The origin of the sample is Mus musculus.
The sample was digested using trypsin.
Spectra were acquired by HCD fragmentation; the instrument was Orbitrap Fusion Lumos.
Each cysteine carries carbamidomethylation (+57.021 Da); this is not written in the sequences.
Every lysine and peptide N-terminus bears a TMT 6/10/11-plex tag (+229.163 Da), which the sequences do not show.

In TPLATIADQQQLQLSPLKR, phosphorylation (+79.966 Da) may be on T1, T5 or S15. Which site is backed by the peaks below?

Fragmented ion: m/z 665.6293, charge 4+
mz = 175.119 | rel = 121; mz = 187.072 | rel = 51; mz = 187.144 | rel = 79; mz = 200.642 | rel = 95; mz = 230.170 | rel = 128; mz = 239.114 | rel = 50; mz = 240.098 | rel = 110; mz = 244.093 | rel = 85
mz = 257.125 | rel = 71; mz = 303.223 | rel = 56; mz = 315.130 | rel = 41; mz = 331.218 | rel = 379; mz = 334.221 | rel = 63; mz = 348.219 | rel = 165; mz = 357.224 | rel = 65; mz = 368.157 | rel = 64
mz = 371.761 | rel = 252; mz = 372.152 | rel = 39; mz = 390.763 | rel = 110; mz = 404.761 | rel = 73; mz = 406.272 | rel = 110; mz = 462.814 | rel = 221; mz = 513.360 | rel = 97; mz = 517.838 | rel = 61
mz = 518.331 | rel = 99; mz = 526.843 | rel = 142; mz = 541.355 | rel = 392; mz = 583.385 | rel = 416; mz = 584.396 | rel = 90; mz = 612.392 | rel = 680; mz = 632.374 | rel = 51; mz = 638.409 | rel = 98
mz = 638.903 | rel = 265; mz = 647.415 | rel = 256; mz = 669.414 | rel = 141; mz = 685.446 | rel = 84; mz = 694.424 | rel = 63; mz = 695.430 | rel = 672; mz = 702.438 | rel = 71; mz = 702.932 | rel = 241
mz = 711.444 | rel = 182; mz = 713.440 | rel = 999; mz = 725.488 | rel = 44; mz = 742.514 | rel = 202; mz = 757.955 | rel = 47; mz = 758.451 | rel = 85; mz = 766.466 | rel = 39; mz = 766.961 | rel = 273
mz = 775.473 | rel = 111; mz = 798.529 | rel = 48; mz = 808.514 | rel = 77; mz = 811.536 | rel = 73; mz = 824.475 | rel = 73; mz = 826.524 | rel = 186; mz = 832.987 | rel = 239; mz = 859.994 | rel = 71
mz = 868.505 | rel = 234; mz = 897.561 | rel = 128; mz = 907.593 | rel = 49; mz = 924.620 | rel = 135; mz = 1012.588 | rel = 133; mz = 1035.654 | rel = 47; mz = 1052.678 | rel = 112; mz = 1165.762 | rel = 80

It sits on S15: TPLATIADQQQLQLS(+79.97)PLKR. b5 at 713.440, b6 at 826.524 and b8 at 1012.588 will fit S15 but will not fit T5. The site that agrees with b3 at 541.355, b4 at 612.392 and b5 at 713.440 is S15 and not T1.

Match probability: 0.99
Interpreted peaks:
  175.119 y1
  742.514 y4
  371.761 y4++
  632.374 y8++
  331.218 b1
  541.355 b3
  612.392 b4
  713.440 b5
  826.524 b6
  897.561 b7
  1012.588 b8
  725.488 y4-NH3
  811.536 y5-H3PO4
  406.272 y5-H3PO4++
  924.620 y6-H3PO4
  462.814 y6-H3PO4++
  1052.678 y7-H3PO4
  526.843 y7-H3PO4++
  1165.762 y8-H3PO4
  583.385 y8-H3PO4++
  647.415 y9-H3PO4++
  711.444 y10-H3PO4++
  775.473 y11-H3PO4++
  832.987 y12-H3PO4++
  868.505 y13-H3PO4++
  695.430 b5-H2O
  808.514 b6-H2O
  303.223 a1
  513.360 a3
  584.396 a4
  685.446 a5
  798.529 a6
  187.072 int. AD
  244.093 int. DQ
  257.125 int. QQ
  315.130 int. ADQ
  372.152 int. DQQ
  230.170 intact tag